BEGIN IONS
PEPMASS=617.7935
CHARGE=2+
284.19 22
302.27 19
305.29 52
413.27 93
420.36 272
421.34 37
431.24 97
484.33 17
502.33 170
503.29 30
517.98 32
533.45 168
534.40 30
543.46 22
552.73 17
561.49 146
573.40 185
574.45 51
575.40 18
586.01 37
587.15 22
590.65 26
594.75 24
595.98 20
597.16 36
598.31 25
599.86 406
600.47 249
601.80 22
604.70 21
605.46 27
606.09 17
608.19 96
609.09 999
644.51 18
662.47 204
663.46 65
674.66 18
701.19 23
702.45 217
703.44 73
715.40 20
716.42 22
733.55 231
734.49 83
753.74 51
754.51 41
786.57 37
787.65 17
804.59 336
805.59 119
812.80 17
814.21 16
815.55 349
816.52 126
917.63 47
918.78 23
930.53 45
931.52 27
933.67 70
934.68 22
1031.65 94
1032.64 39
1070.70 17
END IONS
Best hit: [+42.0106]-ASTEAAELDTGK
Estimated confidence: 99%
Close rivals: none
Mods: acetylation on the N-terminus
Formula: C50H83N13O23
Error: -0.0 ppm
Intensity explained: 77%
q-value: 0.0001
Residues whose order the peaks leave open: G11-K12
Annotation: y3 +TGK at 305.29, y4 +D at 420.36, y5 +L at 533.45, y6 +E at 662.47, y7 +A at 733.55, y8 +A at 804.59, y9 +E at 933.67, y10^2 +T at 517.98, y11^2 +S at 561.49, b3 +[+42.0106]-AST at 302.27, b4 +E at 431.24, b5 +A at 502.33, b6 +A at 573.40, b7 +E at 702.45, b8 +L at 815.55, b9 +D at 930.53, b10 +T at 1031.65, y6-H2O at 644.51, y7-NH3 at 716.42, y8-H2O at 786.57, b3-H2O at 284.19, b4-H2O at 413.27, b5-H2O at 484.33, parent-H2O^2 at 609.09, y4 isotope at 421.34, b5 isotope at 503.29, y5 isotope at 534.40, b6 isotope at 574.45, y6 isotope at 663.46, b7 isotope at 703.44, y7 isotope at 734.49, y8-H2O isotope at 787.65, y8 isotope at 805.59, b8 isotope at 816.52, b9 isotope at 931.52, y9 isotope at 934.68, b10 isotope at 1032.64

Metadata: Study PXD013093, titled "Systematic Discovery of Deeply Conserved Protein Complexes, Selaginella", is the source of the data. The analysed material came from Selaginella moellendorffii. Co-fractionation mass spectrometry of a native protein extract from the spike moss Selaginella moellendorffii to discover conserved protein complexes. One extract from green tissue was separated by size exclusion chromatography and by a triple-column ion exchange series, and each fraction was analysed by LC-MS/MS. The sample: run type: fraction series; material: green tissue; extract: native protein extract, size exclusion chromatography; fraction: SEC fraction 26. The digesting enzyme was trypsin. The measurements were made on Orbitrap Fusion Lumos. Fragments were measured at unit resolution, so match them within 0.5 m/z.